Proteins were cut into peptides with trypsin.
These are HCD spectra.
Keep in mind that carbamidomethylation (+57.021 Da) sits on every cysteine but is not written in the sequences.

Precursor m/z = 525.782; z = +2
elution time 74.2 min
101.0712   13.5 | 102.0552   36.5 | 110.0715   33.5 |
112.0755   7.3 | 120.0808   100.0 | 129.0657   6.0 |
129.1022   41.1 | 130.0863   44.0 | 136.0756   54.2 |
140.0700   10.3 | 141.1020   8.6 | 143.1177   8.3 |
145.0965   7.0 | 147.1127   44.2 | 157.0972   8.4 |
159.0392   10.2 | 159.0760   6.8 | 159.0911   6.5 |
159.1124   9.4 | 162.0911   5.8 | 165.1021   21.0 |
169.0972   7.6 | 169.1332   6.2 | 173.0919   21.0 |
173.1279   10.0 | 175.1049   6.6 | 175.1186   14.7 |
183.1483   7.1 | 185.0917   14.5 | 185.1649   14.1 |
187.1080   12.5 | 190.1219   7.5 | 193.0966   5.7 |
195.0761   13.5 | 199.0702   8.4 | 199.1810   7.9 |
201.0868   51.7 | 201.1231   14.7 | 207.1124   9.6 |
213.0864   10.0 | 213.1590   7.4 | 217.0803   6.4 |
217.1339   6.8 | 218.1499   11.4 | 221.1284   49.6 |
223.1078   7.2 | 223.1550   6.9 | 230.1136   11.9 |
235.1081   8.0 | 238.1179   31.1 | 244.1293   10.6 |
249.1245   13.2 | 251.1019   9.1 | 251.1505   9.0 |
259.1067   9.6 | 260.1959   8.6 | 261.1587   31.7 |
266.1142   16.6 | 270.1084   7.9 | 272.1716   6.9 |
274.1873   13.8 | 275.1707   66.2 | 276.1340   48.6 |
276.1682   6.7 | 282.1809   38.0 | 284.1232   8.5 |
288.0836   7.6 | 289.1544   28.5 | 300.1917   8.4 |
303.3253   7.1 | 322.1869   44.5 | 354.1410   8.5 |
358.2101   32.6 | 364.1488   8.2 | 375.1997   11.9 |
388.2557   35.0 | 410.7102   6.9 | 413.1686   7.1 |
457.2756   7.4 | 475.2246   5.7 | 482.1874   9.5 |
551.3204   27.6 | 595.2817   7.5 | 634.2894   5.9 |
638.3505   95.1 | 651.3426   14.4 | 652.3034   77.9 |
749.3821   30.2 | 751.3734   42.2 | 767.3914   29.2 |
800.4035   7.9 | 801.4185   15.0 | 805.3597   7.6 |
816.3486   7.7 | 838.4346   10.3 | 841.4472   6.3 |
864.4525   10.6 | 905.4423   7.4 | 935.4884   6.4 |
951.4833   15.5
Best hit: VSLVGGTDFR
Confidence in the match: near certain, 99%
Share of listed intensity explained: 22%
Backbone bonds with an ion: 7 of 9
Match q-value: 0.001
Observed mass: 1049.549 Da
Specificity: one end was not made by the enzyme
Identified fragments: 120.0808 (F immonium), 652.3034 (y6), 322.1869 (y2), 751.3734 (y7), 282.1809 (b3-H2O), 951.4833 (y9), 175.1186 (y1), 187.1080 (b2), 864.4525 (y8), 159.1124 (a2), 300.1917 (b3), 364.1488 (int. TDF), 169.0972 (b2-H2O), 595.2817 (y5), 634.2894 (y6-H2O)